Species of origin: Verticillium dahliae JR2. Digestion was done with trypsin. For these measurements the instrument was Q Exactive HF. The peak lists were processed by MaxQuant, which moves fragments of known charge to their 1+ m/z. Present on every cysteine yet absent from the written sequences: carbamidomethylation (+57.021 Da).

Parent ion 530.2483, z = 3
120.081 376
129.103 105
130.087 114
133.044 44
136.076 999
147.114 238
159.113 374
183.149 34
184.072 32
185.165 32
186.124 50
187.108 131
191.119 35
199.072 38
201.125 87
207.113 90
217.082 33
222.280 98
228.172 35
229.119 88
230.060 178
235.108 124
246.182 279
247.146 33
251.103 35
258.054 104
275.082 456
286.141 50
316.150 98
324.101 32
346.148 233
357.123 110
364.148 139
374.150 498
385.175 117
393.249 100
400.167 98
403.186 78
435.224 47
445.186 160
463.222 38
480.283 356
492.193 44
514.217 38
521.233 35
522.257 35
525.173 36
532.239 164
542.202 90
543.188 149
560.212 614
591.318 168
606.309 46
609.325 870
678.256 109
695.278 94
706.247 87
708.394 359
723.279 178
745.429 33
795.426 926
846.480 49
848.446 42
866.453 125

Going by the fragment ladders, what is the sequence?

The neutral mass is 1587.723 Da for the 3+ precursor at m/z 530.2483.

Stepping through the y ions from the C-terminus, beginning from water plus a proton (19.018):
y1 147.114: +128.096 = K
y2 246.182: +99.068 = V
y3 393.249: +147.067 = F
y4 480.283: +87.034 = S
y5 609.325: +129.042 = E
y6 708.394: +99.069 = V
y7 795.426: +87.032 = S
y8 866.453: +71.027 = A
The last y ion falls 722.28 short of MH+, which corresponds to a stretch that the mass alone does not identify

In the b series, reading runs from the N-terminus and begins at a proton (1.007):
b2 275.082: +274.075 = a gap that fits C(+57.02) + N (order open)
b3 374.150: +99.068 = V
b4 445.186: +71.036 = A
b5 560.212: +115.026 = D
b6 723.279: +163.067 = Y

Result: [gap 274.075]VADYASVESFVK, incomplete where a mass is shown.

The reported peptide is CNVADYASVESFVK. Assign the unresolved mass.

274.075 = C(cam)N (calculated 274.074)
The peptide's calculated mass is 1587.724 Da.

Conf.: 99%
What each peak is: 147.11 y1; 246.18 y2; 393.25 y3; 480.28 y4; 609.33 y5; 708.39 y6; 795.43 y7; 866.45 y8; 275.08 b2; 374.15 b3; 445.19 b4; 560.21 b5; 723.28 b6; 129.10 y1-H2O; 130.09 y1-NH3; 228.17 y2-H2O; 591.32 y5-H2O; 848.45 y8-H2O; 258.05 b2-NH3; 357.12 b3-NH3; 542.20 b5-H2O; 543.19 b5-NH3; 706.25 b6-NH3; 133.04 a1; 695.28 a6; 159.11 internal SV-CO; 187.11 internal SV; 199.07 internal ES-H2O; 201.13 internal VE-CO; 207.11 internal YA-CO; 217.08 internal ES; 229.12 internal VE; 235.11 internal YA; 247.15 internal FV; 286.14 internal VAD; 316.15 internal SVE; 364.15 internal ESF; 403.19 internal SVES; 463.22 internal VESF; 120.08 imm(F); 136.08 imm(Y)